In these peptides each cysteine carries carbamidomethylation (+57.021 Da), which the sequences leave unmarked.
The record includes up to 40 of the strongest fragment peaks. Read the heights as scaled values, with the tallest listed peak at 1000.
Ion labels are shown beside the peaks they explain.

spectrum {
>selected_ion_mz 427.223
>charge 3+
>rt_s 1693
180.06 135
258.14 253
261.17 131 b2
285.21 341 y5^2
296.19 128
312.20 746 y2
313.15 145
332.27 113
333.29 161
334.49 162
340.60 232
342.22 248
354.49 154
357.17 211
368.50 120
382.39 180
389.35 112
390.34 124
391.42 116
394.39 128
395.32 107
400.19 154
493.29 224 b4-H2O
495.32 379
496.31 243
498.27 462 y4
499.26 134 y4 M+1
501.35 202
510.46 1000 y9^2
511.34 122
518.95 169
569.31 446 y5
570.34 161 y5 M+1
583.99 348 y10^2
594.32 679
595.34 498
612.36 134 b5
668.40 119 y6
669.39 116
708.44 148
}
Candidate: IM[Oxidation]HLTVAADHR
Posterior probability: 99%
Theoretical neutral mass: 1278.6503 Da
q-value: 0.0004
From protein: Dihydrolipoamide acetyltransferase (aceF, Q600F2)
Location: 269-279
Protein's organism: Mesomycoplasma hyopneumoniae
Measured neutral mass: 1278.647 Da
Order taken from the database: H3-T5, A8-D9, H10-R11

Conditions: The study covers Mesomycoplasma hyopneumoniae 232 and Mycoplasma feriruminatoris. Conditions of this sample: strain: 232; material: cells; medium: Hayflick medium without glucose with 0.5% sodium pyruvate; time: 48 h growth. Proteolytic enzyme: trypsin. MS instrument: LTQ Orbitrap Velos | fragmentation: CID. MS2 resolution: low (0.5 m/z tolerance).